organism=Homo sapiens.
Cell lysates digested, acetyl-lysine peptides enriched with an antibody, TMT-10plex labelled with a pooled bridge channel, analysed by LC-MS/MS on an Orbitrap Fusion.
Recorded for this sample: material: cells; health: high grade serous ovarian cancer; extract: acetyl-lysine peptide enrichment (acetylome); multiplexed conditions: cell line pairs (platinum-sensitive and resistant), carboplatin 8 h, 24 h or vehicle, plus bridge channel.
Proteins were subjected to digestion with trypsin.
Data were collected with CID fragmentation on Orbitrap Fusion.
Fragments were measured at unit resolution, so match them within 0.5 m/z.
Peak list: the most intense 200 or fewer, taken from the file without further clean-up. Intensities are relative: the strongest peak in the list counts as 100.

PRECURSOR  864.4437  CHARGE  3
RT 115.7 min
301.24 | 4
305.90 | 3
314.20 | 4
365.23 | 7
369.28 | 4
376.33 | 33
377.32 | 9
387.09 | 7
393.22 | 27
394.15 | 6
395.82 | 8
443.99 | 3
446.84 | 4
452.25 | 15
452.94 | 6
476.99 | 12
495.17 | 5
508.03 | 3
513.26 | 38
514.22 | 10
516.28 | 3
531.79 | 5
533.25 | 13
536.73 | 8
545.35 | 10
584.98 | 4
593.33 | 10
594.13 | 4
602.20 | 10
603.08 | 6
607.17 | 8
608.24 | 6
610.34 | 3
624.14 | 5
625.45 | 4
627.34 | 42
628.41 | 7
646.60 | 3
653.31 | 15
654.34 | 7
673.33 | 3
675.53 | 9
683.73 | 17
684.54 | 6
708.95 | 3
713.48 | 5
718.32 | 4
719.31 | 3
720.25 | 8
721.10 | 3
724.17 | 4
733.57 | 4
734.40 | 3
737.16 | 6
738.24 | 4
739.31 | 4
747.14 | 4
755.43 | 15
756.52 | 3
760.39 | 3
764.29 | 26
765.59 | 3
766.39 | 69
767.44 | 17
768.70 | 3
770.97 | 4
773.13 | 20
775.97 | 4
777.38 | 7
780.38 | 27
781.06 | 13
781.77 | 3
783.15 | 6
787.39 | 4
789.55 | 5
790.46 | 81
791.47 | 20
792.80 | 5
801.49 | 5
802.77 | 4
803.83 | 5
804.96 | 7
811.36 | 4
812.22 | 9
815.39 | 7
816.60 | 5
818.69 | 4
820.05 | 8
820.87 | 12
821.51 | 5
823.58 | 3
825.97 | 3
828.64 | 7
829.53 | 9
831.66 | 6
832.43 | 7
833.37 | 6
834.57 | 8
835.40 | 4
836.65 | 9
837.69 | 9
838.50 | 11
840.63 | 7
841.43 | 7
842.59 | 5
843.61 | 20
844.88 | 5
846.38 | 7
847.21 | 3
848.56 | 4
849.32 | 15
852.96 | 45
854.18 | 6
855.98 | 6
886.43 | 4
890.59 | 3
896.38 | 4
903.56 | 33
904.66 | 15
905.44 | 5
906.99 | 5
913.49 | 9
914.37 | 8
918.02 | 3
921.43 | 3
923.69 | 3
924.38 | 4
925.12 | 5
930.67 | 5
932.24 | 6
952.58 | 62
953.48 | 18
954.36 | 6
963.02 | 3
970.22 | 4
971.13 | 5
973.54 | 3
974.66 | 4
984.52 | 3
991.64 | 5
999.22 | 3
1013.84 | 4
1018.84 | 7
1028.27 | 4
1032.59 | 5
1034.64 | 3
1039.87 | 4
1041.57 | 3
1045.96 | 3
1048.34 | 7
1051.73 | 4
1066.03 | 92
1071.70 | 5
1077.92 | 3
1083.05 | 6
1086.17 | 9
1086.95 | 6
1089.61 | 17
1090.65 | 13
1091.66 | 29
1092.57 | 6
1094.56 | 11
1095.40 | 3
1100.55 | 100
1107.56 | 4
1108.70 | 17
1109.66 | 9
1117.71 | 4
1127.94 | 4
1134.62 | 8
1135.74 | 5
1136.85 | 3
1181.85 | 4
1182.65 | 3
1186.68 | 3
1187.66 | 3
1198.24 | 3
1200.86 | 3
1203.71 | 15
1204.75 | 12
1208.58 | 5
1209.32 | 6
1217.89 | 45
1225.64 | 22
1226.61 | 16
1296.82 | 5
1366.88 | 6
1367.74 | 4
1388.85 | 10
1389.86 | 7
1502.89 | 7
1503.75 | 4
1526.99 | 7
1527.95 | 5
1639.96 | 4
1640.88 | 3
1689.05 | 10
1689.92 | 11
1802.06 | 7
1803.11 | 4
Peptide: [TMT6plex]-YPYLWLC[Carbamidomethyl]YNGEIYNHK[TMT6plex]
Match confidence: 0.99
PTMs: a TMT 6/10/11-plex tag on the N-terminus, carbamidomethylation on C7 and a TMT 6/10/11-plex tag on K16
Mass error: +0.3 ppm
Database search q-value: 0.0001
Protein: Asparagine synthetase [glutamine-hydrolyzing] (ASNS, P08243)
Protein positions: 67-82
Precursor neutral mass: 2590.309 Da
Stretches of unproven order: P2-Y3
Ions assigned: y(1) at 376.33 | y(2) at 513.26 | y(3) at 627.34 | y(4) at 790.46 | y(5) at 903.56 | y(5)++ at 452.25 | y(6) at 1032.59 | y(7) at 1089.61 | y(7)++ at 545.35 | y(8) at 1203.71 | y(8)++ at 602.20 | y(9)++ at 683.73 | y(10)++ at 764.29 | y(11)++ at 820.87 | y(12)++ at 913.49 | b(1) at 393.22 | b(3) at 653.31 | b(4) at 766.39 | b(5) at 952.58 | b(5)++ at 476.99 | b(7) at 1225.64 | b(8) at 1388.85 | b(10)++ at 780.38 | b(15)++ at 1108.70 | y(8)-H2O++ at 593.33 | a(1) at 365.23 | y(1) iso1 at 377.32 | b(1) iso1 at 394.15 | y(2) iso1 at 514.22 | y(3) iso1 at 628.41 | b(3) iso1 at 654.34 | b(4) iso1 at 767.44 | y(4) iso1 at 791.47 | y(5) iso1 at 904.66 | b(5) iso1 at 953.48 | y(7) iso1 at 1090.65 | y(8) iso1 at 1204.75 | b(7) iso1 at 1226.61 | b(8) iso1 at 1389.86